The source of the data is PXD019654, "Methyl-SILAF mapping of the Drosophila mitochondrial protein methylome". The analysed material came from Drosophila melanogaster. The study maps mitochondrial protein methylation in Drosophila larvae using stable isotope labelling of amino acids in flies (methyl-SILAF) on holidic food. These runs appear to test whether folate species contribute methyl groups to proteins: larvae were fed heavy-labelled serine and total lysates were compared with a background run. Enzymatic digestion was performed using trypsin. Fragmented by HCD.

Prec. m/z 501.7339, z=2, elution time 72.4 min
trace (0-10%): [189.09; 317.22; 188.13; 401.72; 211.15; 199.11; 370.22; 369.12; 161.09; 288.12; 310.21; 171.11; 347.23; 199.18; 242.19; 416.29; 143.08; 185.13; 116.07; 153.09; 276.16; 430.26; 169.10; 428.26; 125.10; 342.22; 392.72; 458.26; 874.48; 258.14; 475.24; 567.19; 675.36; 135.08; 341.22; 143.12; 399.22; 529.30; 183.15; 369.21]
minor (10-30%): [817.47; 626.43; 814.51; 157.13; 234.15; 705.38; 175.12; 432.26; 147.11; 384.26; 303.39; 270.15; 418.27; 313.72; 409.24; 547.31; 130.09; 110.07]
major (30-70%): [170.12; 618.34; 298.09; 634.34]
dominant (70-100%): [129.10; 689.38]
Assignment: C[Pyro-carbamidomethyl]GPASEALSK - 75%
Marked peaks:
- y1, 147.11
- y2, 234.15
- y3, 347.23
- y4, 418.27
- y5, 547.31
- y6, 634.34
- y7, 705.38
- y8 2+, 401.72
- b3, 298.09
- b4, 369.12
- y1-H2O, 129.10
- y1-NH3, 130.09
- y5-H2O, 529.30
- y8-H2O 2+, 392.72
- b6-H2O, 567.19
- internal ASE, 288.12